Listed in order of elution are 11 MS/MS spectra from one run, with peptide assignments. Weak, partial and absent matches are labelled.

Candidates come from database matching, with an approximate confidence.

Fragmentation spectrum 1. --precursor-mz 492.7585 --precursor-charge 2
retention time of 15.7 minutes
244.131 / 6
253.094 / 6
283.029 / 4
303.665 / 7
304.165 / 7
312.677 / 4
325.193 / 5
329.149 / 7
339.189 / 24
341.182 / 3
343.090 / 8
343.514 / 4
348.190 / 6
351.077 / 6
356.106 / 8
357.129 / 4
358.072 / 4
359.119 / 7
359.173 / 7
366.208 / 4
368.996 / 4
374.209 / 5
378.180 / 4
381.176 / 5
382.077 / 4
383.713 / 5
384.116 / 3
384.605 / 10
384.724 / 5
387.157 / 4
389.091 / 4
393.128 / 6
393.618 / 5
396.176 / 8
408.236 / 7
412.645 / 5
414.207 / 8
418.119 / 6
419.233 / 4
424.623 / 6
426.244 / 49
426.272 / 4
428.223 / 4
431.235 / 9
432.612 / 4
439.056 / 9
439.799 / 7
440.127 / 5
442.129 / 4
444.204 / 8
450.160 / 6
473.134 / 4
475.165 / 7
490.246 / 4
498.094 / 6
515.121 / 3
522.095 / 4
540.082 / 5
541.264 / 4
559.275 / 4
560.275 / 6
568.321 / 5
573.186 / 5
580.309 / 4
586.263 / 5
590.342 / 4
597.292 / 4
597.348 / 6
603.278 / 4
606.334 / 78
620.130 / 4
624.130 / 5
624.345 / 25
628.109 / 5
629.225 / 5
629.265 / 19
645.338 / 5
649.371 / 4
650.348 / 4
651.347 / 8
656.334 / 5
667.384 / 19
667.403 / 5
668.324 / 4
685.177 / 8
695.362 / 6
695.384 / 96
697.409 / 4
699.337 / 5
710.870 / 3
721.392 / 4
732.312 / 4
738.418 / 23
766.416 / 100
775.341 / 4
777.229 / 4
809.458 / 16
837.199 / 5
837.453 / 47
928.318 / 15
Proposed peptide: RAPTPTAAAE - very likely, 95%
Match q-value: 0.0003
Protein: Exodeoxyribonuclease 7 large subunit (xseA, B8GYM1)
Protein's organism: Caulobacter vibrioides
Observed mass: 983.502 Da
Assignments: y6 at 559.275 | b3 at 325.193 | b4 at 426.244 | b6 at 624.345 | b6²⁺ at 312.677 | b7 at 695.384 | b7²⁺ at 348.190 | b8 at 766.416 | b8²⁺ at 383.713 | b9 at 837.453 | b9²⁺ at 419.233 | y5-H2O at 444.204 | y6-H2O at 541.264 | b4-H2O at 408.236 | b6-H2O at 606.334 | b6-NH3²⁺ at 304.165 | b7-H2O²⁺ at 339.189 | a7 at 667.384 | a8 at 738.418 | a9 at 809.458 | internal-PTAA at 341.182

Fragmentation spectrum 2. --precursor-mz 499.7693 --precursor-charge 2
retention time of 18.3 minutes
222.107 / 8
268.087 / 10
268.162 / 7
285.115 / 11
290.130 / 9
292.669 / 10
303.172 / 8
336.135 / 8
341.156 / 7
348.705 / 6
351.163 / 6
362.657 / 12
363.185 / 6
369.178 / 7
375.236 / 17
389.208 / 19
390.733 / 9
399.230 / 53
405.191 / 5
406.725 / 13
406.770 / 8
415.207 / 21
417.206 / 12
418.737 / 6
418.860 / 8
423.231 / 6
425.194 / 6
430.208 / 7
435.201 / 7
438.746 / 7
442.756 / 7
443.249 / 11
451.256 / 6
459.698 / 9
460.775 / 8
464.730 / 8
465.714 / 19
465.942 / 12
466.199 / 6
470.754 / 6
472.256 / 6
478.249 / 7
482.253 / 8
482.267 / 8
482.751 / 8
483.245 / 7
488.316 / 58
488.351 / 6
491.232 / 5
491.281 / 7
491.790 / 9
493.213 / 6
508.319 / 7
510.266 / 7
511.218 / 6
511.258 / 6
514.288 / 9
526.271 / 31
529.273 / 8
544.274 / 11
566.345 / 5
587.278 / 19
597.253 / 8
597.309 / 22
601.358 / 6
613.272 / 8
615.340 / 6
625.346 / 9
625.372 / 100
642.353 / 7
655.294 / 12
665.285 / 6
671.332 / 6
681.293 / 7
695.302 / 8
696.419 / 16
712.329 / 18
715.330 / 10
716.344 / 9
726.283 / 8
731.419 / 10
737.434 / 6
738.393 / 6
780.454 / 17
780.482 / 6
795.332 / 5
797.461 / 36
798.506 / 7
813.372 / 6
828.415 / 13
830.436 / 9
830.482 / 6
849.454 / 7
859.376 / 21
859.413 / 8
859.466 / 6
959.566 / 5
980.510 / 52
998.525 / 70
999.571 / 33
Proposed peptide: NSTAHLLSR - near certain, 99%
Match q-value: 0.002
Protein: TetR-family transcriptional regulator (CCNA_02424, A0A0H3C918)
Protein's organism: Caulobacter vibrioides
Observed mass: 997.524 Da
Assignments: y3 at 375.236 | y4 at 488.316 | y5 at 625.372 | y6 at 696.419 | y6²⁺ at 348.705 | y7 at 797.461 | y7²⁺ at 399.230 | y8²⁺ at 442.756 | b5 at 511.218 | b3-H2O at 285.115 | b5-H2O at 493.213 | internal-TAHL at 423.231

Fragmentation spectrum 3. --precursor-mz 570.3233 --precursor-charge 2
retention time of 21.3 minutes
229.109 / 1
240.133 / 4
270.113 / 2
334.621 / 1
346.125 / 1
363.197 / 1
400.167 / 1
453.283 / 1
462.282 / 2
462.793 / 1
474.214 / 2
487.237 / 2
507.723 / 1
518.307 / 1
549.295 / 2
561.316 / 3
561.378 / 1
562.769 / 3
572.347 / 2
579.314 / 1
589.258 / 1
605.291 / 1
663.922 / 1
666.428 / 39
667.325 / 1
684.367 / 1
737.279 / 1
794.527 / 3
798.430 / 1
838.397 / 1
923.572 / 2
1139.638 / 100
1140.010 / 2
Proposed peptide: SEEKPLLPAR - toss-up, 50%
Observed mass: 1138.632 Da
Assignments: y6 at 666.428 | y7 at 794.527 | y8 at 923.572 | y8²⁺ at 462.282 | b3 at 346.125 | b4 at 474.214 | b6 at 684.367 | y8-H2O²⁺ at 453.283 | b6-NH3 at 667.325 | prec-H2O²⁺ at 561.316 | prec at 1139.638

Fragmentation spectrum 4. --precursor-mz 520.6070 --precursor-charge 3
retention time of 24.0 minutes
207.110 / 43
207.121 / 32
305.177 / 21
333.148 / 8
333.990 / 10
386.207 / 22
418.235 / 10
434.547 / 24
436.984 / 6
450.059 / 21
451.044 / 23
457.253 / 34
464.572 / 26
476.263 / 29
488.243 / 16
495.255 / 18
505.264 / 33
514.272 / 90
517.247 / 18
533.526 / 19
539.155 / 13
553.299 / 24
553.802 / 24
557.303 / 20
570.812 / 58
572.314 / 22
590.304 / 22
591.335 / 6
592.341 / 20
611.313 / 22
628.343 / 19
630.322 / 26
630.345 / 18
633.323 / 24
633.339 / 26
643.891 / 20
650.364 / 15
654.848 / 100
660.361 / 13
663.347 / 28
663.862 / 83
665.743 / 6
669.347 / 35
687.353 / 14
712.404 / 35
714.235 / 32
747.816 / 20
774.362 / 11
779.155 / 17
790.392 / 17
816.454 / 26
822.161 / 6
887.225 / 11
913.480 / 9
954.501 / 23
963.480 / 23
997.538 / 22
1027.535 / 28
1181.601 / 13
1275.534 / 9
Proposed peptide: SFANLGGPPQHLGHK - near certain, 99%
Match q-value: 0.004
Protein: Acyl-[acyl-carrier-protein]--UDP-N-acetylglucosamine O-acyltransferase (lpxA, B8GWR1)
Protein's organism: Caulobacter vibrioides
Observed mass: 1558.799 Da
Assignments: y5 at 591.335 | y7 at 816.454 | y8²⁺ at 457.253 | y10 at 1027.535 | y10²⁺ at 514.272 | y11²⁺ at 570.812 | y13²⁺ at 663.347 | b6 at 590.304 | y13-NH3²⁺ at 654.848 | b13-NH3²⁺ at 630.322 | a2 at 207.110 | internal-PQHL at 476.263

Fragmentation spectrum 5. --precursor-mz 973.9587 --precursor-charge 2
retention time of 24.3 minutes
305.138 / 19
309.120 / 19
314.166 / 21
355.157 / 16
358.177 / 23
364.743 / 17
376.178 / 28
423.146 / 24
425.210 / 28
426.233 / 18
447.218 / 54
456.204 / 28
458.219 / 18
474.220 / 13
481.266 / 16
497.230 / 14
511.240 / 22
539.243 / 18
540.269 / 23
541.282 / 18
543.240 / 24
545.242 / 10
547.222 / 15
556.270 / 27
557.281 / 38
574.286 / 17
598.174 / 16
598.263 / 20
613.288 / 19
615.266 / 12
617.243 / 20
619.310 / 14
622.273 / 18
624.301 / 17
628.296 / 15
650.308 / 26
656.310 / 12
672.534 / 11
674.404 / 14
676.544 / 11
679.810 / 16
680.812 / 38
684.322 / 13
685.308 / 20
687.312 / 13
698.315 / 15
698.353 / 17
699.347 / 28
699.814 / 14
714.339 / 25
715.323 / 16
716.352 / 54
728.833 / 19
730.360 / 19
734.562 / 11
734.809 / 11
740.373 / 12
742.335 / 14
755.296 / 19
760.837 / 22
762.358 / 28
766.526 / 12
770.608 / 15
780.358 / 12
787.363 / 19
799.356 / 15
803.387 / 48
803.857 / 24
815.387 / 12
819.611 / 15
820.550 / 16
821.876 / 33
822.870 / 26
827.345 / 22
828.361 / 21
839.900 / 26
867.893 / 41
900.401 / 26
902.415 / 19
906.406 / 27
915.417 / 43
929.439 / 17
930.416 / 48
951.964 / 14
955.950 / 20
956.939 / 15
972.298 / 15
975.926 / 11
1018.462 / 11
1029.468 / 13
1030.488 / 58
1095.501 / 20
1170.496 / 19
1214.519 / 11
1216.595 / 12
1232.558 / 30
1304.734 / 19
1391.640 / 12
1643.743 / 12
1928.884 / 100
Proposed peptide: VDVNQGTTDVDSPTAAAAGGT - very likely, 90%
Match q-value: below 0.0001
Protein: TonB-dependent receptor (CCNA_00210, A0A0H3C4Q2)
Protein's organism: Caulobacter vibrioides
Observed mass: 1945.903 Da
Assignments: y5 at 376.178 | y6 at 447.218 | y8 at 619.310 | y9 at 716.352 | y10 at 803.387 | y16 at 1391.640 | b3 at 314.166 | b5 at 556.270 | b6 at 613.288 | b7 at 714.339 | b8 at 815.387 | b9 at 930.416 | b10 at 1029.468 | y5-H2O at 358.177 | y9-H2O at 698.353 | y11-H2O at 900.401 | b5-NH3 at 539.243 | b12-NH3 at 1214.519 | a9 at 902.415

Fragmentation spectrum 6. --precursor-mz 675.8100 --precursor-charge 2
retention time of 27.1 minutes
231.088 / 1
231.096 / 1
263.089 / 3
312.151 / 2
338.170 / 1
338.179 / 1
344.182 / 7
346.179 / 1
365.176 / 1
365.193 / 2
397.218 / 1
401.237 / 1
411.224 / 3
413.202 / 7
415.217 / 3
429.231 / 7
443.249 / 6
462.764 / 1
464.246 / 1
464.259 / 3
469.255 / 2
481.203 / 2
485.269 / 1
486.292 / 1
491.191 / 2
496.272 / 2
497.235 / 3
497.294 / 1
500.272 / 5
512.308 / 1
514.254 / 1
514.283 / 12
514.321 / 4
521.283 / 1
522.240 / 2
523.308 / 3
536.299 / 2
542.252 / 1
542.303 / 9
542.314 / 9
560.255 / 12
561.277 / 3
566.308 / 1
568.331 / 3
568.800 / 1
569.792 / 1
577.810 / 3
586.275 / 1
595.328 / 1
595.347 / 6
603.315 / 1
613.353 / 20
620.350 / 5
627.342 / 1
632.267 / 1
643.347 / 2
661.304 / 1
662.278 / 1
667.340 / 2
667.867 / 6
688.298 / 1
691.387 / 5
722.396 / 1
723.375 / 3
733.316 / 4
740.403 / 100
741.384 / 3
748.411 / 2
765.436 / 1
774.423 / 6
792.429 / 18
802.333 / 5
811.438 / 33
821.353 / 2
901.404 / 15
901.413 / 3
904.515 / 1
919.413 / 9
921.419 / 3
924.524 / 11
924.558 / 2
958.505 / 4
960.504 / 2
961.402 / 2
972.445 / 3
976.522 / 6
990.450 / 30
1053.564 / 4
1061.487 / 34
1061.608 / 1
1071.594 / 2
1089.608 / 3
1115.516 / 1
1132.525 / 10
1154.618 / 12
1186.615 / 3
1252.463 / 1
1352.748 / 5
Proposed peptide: TPNYDAASVAAAAE - likely, 75%
Observed mass: 1349.605 Da
Assignments: b6 at 662.278 | b7 at 733.316 | b9 at 919.413 | b10 at 990.450 | b11 at 1061.487 | b12 at 1132.525 | b8-H2O at 802.333 | b9-H2O at 901.404 | b10-H2O at 972.445 | internal-PNYDAA at 632.267

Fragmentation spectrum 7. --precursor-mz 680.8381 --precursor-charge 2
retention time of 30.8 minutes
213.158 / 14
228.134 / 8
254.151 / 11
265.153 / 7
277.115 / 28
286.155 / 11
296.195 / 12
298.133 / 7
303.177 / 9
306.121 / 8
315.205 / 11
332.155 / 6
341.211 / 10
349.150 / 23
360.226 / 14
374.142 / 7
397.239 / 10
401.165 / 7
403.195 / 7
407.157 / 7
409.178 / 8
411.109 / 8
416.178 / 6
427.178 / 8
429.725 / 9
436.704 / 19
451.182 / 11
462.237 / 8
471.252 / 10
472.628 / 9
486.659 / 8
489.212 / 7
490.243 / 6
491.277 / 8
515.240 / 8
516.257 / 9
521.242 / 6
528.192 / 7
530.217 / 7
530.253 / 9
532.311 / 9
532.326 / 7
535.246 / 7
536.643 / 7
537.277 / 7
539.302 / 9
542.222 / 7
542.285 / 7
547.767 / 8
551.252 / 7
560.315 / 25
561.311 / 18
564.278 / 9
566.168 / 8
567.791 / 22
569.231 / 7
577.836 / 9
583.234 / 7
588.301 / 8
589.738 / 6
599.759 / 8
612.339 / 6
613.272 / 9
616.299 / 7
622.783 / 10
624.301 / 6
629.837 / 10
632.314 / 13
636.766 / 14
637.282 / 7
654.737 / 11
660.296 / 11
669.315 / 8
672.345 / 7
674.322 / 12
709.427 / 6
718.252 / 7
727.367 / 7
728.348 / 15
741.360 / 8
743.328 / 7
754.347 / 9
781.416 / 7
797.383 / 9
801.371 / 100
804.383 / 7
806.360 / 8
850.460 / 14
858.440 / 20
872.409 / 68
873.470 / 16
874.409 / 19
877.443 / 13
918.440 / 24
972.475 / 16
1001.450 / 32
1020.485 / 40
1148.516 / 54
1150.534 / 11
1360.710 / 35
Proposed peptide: LVFEAPEAEAER - very likely, 85%
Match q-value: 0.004
Protein: DNA polymerase I (polA, A0A0H3CCK5)
Protein's organism: Caulobacter vibrioides
Observed mass: 1359.662 Da
Assignments: y7 at 801.371 | y8 at 872.409 | y8²⁺ at 436.704 | y9 at 1001.450 | y10 at 1148.516 | y11²⁺ at 624.301 | b2 at 213.158 | b3 at 360.226 | y2-H2O at 286.155 | b4-H2O at 471.252 | internal-EAEA at 401.165 | internal-EAPE at 427.178

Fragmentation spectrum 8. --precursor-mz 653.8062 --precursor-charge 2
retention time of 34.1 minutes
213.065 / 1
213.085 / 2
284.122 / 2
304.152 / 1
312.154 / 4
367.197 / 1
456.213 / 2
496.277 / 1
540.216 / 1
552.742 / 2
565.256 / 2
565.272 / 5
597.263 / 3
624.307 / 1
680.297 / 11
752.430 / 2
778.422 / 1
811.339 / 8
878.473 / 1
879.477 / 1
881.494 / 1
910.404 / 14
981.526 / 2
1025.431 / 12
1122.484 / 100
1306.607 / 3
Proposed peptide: LAPDVMDNFER - near certain, 99%
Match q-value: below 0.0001
Protein: Tim44-like domain protein (CCNA_03857, A0A0H3CE89)
Protein's organism: Caulobacter vibrioides
Observed mass: 1305.598 Da
Assignments: y4 at 565.272 | y5 at 680.297 | y6 at 811.339 | y7 at 910.404 | y8 at 1025.431 | y9 at 1122.484 | y10²⁺ at 597.263 | b5 at 496.277 | y9-H2O²⁺ at 552.742 | prec at 1306.607 | internal-PD at 213.085 | internal-APD at 284.122 | internal-PDV at 312.154

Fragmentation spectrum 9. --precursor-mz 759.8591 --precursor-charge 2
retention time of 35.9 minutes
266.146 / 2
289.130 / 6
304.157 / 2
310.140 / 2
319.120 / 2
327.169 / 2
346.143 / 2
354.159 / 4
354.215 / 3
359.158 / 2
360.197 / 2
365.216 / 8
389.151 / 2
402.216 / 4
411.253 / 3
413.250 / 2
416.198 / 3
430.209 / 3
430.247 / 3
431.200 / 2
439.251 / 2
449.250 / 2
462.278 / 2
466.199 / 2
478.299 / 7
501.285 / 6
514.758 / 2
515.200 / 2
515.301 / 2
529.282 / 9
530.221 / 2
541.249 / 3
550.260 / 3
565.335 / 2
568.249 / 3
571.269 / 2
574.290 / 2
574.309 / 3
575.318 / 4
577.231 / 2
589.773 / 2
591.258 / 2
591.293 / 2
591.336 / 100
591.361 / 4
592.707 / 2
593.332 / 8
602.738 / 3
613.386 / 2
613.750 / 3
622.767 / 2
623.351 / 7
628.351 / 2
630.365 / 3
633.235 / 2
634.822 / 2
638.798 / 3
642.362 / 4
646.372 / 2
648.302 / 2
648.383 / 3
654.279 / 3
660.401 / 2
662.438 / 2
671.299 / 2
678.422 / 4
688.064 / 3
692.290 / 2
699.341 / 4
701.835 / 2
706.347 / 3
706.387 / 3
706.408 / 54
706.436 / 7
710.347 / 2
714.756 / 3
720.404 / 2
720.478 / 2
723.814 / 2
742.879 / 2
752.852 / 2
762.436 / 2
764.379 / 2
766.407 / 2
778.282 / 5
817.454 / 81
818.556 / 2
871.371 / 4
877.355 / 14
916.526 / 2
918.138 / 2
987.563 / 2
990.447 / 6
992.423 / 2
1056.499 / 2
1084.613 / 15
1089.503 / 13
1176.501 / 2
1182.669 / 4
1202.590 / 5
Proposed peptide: AGGMIVLVDDEDRE - likely, 80%
Observed mass: 1517.704 Da
Assignments: y2 at 304.157 | y6 at 778.282 | y7 at 877.355 | y8 at 990.447 | y9 at 1089.503 | y10 at 1202.590 | b5 at 430.209 | b6 at 529.282 | b7 at 642.362 | y4-H2O at 530.221 | a5 at 402.216 | a6 at 501.285

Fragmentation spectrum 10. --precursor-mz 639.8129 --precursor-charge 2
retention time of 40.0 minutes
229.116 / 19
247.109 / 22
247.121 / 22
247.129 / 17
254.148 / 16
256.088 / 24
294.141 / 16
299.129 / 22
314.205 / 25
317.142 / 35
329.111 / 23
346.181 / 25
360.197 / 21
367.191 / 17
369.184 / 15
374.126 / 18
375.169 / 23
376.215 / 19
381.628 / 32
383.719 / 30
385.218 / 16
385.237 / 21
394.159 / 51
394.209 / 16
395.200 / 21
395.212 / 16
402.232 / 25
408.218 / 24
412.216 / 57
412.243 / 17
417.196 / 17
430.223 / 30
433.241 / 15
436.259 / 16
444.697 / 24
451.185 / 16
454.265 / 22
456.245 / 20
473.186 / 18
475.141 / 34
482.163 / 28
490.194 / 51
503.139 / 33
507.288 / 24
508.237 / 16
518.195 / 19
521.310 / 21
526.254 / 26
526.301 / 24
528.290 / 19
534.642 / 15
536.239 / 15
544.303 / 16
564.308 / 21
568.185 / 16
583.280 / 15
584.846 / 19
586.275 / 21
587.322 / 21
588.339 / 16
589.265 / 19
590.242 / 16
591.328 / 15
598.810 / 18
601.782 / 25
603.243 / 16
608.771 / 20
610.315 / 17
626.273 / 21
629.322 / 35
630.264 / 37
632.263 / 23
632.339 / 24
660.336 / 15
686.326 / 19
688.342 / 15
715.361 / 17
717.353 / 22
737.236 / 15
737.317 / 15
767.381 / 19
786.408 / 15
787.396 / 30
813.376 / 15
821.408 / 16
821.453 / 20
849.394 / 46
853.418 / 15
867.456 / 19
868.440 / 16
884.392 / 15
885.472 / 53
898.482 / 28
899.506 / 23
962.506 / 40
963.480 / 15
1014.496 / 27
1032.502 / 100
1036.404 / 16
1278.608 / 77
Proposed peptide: ASASLLDQVM(+15.99)VE - toss-up, 50%
Observed mass: 1277.611 Da
Assignments: y2 at 247.129 | y3 at 394.159 | y7 at 849.394 | b4 at 317.142 | b5 at 430.223 | b8 at 786.408 | b9 at 885.472 | b10 at 1032.502 | y2-H2O at 229.116 | y8-CH4SO at 898.482 | b4-H2O at 299.129 | b5-H2O at 412.216 | b9-H2O at 867.456 | b9-NH3 at 868.440 | b10-H2O at 1014.496 | a5 at 402.232 | internal-SLL at 314.205 | internal-QVM(+15.99) at 375.169 | internal-LDQV at 456.245 | internal-DQVM(+15.99) at 490.194

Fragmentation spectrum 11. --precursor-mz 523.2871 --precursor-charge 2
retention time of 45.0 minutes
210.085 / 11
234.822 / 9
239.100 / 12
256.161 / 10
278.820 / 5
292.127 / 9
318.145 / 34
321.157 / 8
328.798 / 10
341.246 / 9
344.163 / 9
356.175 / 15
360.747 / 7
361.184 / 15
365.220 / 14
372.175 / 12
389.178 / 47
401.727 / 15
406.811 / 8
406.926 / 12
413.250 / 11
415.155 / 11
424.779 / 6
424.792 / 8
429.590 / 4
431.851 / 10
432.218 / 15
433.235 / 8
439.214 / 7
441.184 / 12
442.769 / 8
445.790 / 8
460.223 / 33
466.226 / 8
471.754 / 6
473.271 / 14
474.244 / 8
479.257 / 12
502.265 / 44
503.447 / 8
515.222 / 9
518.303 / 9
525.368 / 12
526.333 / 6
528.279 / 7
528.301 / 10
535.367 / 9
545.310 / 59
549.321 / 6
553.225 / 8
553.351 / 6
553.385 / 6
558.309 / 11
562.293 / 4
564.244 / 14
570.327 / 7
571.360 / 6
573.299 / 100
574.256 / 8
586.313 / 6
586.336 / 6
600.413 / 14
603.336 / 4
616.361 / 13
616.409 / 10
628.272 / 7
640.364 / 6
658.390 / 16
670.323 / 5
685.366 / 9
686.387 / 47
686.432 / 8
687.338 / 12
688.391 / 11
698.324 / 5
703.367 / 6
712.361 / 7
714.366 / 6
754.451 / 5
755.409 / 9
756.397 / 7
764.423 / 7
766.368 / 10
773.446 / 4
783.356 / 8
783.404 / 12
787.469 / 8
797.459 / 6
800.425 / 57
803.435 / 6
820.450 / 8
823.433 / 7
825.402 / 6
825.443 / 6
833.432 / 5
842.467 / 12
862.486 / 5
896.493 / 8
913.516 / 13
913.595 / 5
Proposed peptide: APGYAILNLN - near certain, 98%
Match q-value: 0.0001
Protein: TonB dependent receptor (CCNA_03615, A0A0H3CDK2)
Protein's organism: Caulobacter vibrioides
Observed mass: 1044.560 Da
Assignments: y4 at 473.271 | y7 at 820.450 | b4 at 389.178 | b5 at 460.223 | b6 at 573.299 | b7 at 686.387 | b8 at 800.425 | b9 at 913.516 | y6-NH3 at 640.364 | y7-NH3 at 803.435 | b8-NH3 at 783.404 | b9-NH3 at 896.493 | a4 at 361.184 | a6 at 545.310 | a7 at 658.390 | internal-GYA at 292.127 | internal-PGY at 318.145 | internal-PGYAI at 502.265

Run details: This one is from Caulobacter vibrioides NA1000. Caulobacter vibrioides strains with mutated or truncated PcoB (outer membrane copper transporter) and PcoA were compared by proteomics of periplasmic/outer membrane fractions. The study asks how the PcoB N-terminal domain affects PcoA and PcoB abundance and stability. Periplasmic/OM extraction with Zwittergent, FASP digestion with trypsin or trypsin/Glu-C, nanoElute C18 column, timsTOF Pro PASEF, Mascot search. Sample details: strain: NA1000; medium: PYE. Digest: trypsin. MS instrument: timsTOF Pro.